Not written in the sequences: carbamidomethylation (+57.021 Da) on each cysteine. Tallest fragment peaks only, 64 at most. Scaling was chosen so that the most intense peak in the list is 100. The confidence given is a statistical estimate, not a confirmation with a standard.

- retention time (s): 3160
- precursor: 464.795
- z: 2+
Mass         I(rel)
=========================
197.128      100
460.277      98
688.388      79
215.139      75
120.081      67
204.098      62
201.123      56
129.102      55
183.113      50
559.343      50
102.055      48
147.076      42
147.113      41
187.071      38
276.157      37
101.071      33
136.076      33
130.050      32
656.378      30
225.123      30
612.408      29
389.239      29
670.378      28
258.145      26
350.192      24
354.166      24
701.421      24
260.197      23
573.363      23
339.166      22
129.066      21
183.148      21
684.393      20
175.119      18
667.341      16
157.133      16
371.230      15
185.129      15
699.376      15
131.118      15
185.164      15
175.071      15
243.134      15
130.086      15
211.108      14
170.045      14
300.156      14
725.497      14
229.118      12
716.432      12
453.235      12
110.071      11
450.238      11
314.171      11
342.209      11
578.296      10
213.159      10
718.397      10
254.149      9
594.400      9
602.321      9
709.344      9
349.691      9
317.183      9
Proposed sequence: KIVATVIGQ, probability 90%
Explained intensity: 19%
Bonds covered: 3 of 8
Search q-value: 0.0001
Order not shown by the fragments: K1-V6
Matched peaks: 147.076: y1 | 204.098: y2 | 317.183: y3 | 612.408: b6 | 725.497: b7 | 129.066: y1-H2O | 130.050: y1-NH3 | 187.071: y2-NH3 | 300.156: y3-NH3 | 670.378: y7-NH3 | 594.400: b6-H2O | 101.071: immonium Q

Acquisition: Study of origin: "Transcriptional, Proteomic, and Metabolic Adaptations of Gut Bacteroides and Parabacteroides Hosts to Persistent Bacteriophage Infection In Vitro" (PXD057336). Proteins were subjected to digestion with trypsin. Fragmentation was carried out by HCD, with Orbitrap Exploris 480 as the instrument.